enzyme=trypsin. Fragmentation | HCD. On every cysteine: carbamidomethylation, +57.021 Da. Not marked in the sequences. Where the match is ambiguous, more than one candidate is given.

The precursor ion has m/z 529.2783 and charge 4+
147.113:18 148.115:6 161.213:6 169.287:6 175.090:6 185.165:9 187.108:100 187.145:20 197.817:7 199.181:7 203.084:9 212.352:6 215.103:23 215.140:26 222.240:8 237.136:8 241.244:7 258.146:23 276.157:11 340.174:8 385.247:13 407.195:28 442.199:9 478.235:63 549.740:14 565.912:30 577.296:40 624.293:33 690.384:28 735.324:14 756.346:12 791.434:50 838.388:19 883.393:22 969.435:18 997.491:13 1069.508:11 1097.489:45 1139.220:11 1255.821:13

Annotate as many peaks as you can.
147.113 is y(1) | 276.157 is y(2) | 407.195 is y(3) | 478.235 is y(4) | 577.296 is y(5) | 690.384 is y(6) | 791.434 is y(7) | 215.103 is b(2) | 838.388 is b(7) | 969.435 is b(8) | 1097.489 is b(9) | 258.146 is y(2)-H2O | 187.108 is a(2) | 175.090 is int. AM-CO | 187.145 is int. LT-CO | 203.084 is int. AM | 215.140 is int. LT | 385.247 is int. TLVA

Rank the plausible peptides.
DVMQNHLMQILTLVAMEK (prob. 99%)